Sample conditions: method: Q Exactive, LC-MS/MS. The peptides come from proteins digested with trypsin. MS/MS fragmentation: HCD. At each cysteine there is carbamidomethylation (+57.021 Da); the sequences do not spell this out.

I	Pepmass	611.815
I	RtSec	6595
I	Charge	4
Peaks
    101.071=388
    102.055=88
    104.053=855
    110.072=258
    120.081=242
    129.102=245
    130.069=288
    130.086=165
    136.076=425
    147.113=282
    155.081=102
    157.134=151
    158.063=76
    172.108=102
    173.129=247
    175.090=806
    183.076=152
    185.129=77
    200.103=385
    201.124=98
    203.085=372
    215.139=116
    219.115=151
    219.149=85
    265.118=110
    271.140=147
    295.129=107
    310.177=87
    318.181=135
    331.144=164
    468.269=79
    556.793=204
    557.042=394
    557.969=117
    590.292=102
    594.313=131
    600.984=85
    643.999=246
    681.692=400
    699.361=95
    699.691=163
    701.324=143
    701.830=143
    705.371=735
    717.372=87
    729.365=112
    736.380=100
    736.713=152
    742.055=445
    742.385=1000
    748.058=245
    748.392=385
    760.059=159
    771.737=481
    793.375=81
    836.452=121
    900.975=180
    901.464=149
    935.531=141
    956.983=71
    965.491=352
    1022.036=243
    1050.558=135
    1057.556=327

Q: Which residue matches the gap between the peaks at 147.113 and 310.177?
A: Peak-to-peak difference 163.064; matches tyrosine (Y), residue mass 163.063.

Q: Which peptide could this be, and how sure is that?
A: MAQALEELRSQHDEQVRLYK 0.99

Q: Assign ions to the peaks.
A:
  147.113 y1
  310.177 y2
  935.531 y7
  468.269 y7 2+
  1050.558 y8
  594.313 y9 2+
  836.452 y13 2+
  557.969 y13 3+
  900.975 y14 2+
  600.984 y14 3+
  965.491 y15 2+
  643.999 y15 3+
  1022.036 y16 2+
  681.692 y16 3+
  1057.556 y17 2+
  705.371 y17 3+
  748.058 y18 3+
  771.737 y19 3+
  203.085 b2
  331.144 b3
  129.102 y1-H2O
  130.086 y1-NH3
  956.983 y15-NH3 2+
  175.090 a2
  157.134 int AL-CO
  172.108 int AQ-CO
  185.129 int AL
  200.103 int AQ
  271.140 int AQA
  101.071 immonium Q
  102.055 immonium E
  104.053 immonium M
  110.072 immonium H
  136.076 immonium Y
  748.392 y18 3+ isotope

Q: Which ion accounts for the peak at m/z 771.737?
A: At m/z 771.737: y19 3+, corresponding to the last 19 residues (AQALEELRSQHDEQVRLYK), charge 3+.

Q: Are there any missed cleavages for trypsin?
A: Yes, 2; the enzyme did not cut after R9 and R17.